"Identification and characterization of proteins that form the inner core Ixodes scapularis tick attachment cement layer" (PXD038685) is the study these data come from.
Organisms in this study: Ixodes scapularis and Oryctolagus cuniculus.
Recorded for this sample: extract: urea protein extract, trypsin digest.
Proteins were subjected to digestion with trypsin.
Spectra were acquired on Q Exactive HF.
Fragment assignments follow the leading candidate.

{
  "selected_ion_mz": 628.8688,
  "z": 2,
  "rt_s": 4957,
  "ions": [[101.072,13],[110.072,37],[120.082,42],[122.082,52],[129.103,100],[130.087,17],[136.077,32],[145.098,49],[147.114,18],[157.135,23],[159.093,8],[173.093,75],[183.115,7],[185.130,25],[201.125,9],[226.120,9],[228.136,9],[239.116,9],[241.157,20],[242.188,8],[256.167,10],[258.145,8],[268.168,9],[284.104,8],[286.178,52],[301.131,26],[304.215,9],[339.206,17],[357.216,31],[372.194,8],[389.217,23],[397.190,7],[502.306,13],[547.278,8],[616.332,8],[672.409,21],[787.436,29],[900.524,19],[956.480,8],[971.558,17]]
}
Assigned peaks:
mz,ion
147.11,y_1
389.22,y_3
502.31,y_4
672.41,y_6
787.44,y_7
900.52,y_8
971.56,y_9
173.09,b_2
286.18,b_3
357.22,b_4
129.10,y_1-H2O
130.09,y_1-NH3
258.15,y_2-NH3
372.19,y_3-NH3
268.17,b_3-H2O
339.21,b_4-H2O
145.10,a_2
157.14,internal-AI-CO
185.13,internal-AI
228.14,internal-IN
256.17,internal-AIA
101.07,immonium Q
Top candidate: TAIAIDGIINQK (0.99)
Chemical formula: C55H97N15O18 | Monoisotopic mass: 1255.7136 Da | Precursor mass error: +7.5 ppm | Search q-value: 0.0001 | Species: Ixodes scapularis | Observed mass: 1255.723 Da | Stretches of unproven order: T1-A2, G7-I8, N10-Q11